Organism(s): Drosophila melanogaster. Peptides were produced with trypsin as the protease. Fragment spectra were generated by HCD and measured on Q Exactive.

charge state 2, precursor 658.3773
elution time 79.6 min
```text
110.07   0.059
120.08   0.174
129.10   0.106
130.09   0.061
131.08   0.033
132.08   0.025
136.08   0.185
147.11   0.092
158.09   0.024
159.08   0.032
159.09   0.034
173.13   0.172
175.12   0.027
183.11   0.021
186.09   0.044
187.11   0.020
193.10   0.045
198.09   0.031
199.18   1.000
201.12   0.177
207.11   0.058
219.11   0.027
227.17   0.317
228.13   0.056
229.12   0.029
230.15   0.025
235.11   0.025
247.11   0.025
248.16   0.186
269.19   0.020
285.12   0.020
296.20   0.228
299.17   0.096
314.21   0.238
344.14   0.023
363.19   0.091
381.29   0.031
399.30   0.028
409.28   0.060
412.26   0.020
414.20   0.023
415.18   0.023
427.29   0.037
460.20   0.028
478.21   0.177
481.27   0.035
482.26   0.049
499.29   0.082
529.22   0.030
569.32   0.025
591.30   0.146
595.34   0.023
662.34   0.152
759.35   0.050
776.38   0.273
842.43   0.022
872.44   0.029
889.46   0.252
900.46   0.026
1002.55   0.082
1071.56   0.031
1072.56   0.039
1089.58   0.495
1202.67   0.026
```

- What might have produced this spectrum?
  LISLLNALDDTK - 0.99

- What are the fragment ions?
  199.18 [a2], 1089.58 [y10], 227.17 [b2], 776.38 [y7], 889.46 [y8], 314.21 [b3], 296.20 [b3-H2O], 248.16 [y2], 478.21 [y4], 201.12 [int. IS], 173.13 [int. IS-CO], 662.34 [y6], 591.30 [y5], 129.10 [y1-H2O], 299.17 [int. LNA], 147.11 [y1], 363.19 [y3], 1002.55 [y9], 130.09 [y1-NH3], 409.28 [b4-H2O], 228.13 [int. LN], 759.35 [y7-NH3], 186.09 [int. NA], 1072.56 [y10-NH3], 427.29 [b4], 1071.56 [y10-H2O], 229.12 [int. LD], 872.44 [y8-NH3], 460.20 [y4-H2O], 399.30 [a4], 1202.67 [y11], 230.15 [y2-H2O], 158.09 [int. NA-CO], 414.20 [int. NALD], 415.18 [int. ALDD], 344.14 [int. LDD], 183.11 [int. IS-H2O], 412.26 [int. LLNA]

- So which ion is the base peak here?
  Ion: a2. m/z: 199.18. Corresponds to the first 2 residues (LI), charge 1+, minus CO.

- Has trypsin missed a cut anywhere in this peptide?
  No, none.

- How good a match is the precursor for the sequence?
  By calculation the m/z is 658.3770, which means an error of +0.4 ppm.